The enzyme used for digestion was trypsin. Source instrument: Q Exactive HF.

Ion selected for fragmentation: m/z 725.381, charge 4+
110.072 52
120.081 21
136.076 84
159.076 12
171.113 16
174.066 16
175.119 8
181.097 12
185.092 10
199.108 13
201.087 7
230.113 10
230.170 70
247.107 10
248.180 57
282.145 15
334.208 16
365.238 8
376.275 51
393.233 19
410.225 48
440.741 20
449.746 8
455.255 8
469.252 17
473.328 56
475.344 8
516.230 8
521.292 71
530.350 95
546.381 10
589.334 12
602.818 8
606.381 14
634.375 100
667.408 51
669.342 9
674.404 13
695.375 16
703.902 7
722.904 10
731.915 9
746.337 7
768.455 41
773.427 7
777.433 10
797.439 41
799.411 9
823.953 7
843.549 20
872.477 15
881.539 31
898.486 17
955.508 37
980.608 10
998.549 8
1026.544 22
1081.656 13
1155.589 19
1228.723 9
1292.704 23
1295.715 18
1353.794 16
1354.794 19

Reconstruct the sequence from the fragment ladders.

Since the precursor at m/z 725.381 has charge 4+, its neutral mass is 2897.495 Da.

y ladder as read from the C-terminus, with water plus a proton (19.018) as the base:
y1 376.275: +357.257 = K(+229.16)
y2 473.328: +97.053 = P
y3 530.350: +57.022 = G
y4 667.408: +137.058 = H
y5 768.455: +101.047 = T
y6 881.539: +113.084 = L/I
y7 980.608: +99.069 = V
y8 1081.656: +101.048 = T
y9 1228.723: +147.067 = F
From the final y ion to the full peptide (MH+): 1669.78 = an open gap

The b ions, taken from the N-terminus, build up from a proton (1.007):
b1 393.233: +392.226 = Y with the terminal +229.16
b2 521.292: +128.059 = Q
b3 634.375: +113.083 = L/I
b4 797.439: +163.064 = Y
b5 898.486: +101.047 = T
b6 955.508: +57.022 = G
b7 1026.544: +71.036 = A
b8 1155.589: +129.045 = E

Between the cleavages of b 1155.589 and y 1228.723, by the precursor mass: 515.20 = an open gap

So far the sequence reads (+229.16)-YQLYTGAE(515.20 Da)FTVLTHGPK(+229.16), with masses in place of the unread parts. Read L as L or I.

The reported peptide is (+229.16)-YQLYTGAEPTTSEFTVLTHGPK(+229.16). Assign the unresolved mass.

The gap of 515.20 is PTTSE, calculated 515.223.
Total: 2897.522 Da calculated, 2897.495 Da from the precursor.

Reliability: very strong
Labelled peaks:
mz,ion
110.072,imm H
120.081,imm F
136.076,imm Y
159.076,int(TG)
171.113,int(PT-CO)
181.097,int(PT-H2O)
199.108,int(PT)
201.087,int(AE)
230.113,int(TGA)
230.170,cleaved tag
334.208,y4++
365.238,a1+
376.275,y1+
393.233,b1+
473.328,y2+
516.230,int(PTTSE)
521.292,b2+
530.350,y3+
606.381,a3+
634.375,b3+
667.408,y4+
722.904,y11++
768.455,y5+
773.427,y12++
797.439,b4+
823.953,y13++
872.477,y14++
881.539,y6+
898.486,b5+
955.508,b6+
980.608,y7+
998.549,a7+
1026.544,b7+
1081.656,y8+
1155.589,b8+
1228.723,y9+